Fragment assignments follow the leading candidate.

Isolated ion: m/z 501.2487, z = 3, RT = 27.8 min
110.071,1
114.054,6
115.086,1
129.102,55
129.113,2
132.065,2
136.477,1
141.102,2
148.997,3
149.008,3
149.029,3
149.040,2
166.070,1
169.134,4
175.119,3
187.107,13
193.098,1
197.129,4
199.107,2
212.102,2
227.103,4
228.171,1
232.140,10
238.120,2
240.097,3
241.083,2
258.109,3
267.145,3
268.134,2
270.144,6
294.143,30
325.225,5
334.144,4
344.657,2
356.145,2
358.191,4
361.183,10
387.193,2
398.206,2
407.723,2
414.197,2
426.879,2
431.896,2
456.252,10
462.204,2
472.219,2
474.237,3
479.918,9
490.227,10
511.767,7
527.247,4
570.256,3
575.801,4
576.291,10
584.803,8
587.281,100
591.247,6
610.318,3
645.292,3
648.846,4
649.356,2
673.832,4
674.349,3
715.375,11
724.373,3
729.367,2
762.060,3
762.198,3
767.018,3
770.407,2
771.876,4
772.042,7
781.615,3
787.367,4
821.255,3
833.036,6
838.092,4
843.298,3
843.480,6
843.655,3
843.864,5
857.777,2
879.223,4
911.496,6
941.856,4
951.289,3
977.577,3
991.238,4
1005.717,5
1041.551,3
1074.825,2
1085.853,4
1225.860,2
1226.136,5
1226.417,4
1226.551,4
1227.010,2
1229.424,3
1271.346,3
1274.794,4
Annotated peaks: 129.11 (imm. R), 169.13 (int(PV-CO)), 175.12 (y1), 197.13 (int(PV)), 199.11 (int(EP-CO)), 227.10 (int(EP)), 228.17 (int(VK)), 232.14 (y2), 240.10 (int(QE-H2O)), 258.11 (int(QE)), 270.14 (b2-CH4SO), 294.14 (y5++), 325.23 (int(PVK)), 334.14 (b2), 344.66 (b5++), 356.15 (int(PEE)), 358.19 (y6++), 361.18 (y3), 398.21 (b3-CH4SO), 407.72 (y7++), 456.25 (y8++), 462.20 (b3), 472.22 (y4-H2O), 479.92 (precursor-CH4SO+++), 490.23 (y4), 511.77 (y9-H2O++), 527.25 (b4-CH4SO), 570.26 (y5-NH3), 575.80 (y10-H2O++), 576.29 (y10-NH3++), 584.80 (y10++), 587.28 (y5), 591.25 (b4), 715.38 (y6), 787.37 (b6), 911.50 (y8)
Putative IDs:
#1 M[Oxidation]K[Carboxymethyl]QEPVKPEEGR (medium, 75%)
#2 another sequence or form (very low, 25%)
Precursor neutral mass: 1500.724 Da

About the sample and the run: Source species: Homo sapiens. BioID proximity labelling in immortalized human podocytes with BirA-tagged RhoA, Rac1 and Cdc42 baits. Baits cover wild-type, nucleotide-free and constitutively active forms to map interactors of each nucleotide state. Sample details: material: immortalized podocytes, streptavidin pulldown. For digestion, trypsin was used. Acquired on Orbitrap Fusion.